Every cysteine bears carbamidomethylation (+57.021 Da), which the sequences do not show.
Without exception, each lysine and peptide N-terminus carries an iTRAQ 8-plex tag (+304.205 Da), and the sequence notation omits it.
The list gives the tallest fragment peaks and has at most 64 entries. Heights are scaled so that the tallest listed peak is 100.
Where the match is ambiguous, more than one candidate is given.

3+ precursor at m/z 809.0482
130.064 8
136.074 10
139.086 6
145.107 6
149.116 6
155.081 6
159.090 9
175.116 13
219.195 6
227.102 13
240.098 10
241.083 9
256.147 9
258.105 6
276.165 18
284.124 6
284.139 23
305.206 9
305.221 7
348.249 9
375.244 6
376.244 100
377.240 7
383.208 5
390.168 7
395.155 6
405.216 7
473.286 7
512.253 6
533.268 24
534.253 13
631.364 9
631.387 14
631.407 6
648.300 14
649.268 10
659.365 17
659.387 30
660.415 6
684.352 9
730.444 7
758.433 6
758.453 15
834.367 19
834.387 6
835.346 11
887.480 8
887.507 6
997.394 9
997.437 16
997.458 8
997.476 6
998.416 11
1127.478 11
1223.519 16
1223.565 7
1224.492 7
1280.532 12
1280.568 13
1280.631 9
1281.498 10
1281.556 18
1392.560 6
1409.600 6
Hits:
* APWVEQEGPEYWDQETR via the M+1 peak 45%
* APWVEQEGPEYWDEQTR via the M+1 peak 30%
* APWVEQEGPEYWDEETR 10%
Neutral mass: 2424.123 Da (M+1 peak)
Annotation, taking the likeliest candidate: 136.074 = imm Y, 155.081 = int. GP, 159.090 = imm W, 175.116 = y1, 227.102 = int. PE, 256.147 = int. PW-CO, 276.165 = y2, 284.124 = int. EGP, 284.139 = int. PW, 348.249 = a1, 376.244 = b1, 383.208 = int. PWV, 390.168 = int. PEY, 405.216 = y3, 512.253 = int. PWVE, 533.268 = y4, 631.387 = a3, 648.300 = y5, 659.387 = b3, 758.453 = b4, 834.367 = y6, 887.480 = b5, 997.437 = y7, 1223.519 = y9, 1280.568 = y10, 1392.560 = y11-NH3, 1409.600 = y11

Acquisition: The sample comes from Felis catus. Sample conditions: time: 7 days post-infection. Digestion enzyme: trypsin. The peptides were measured on TripleTOF 5600.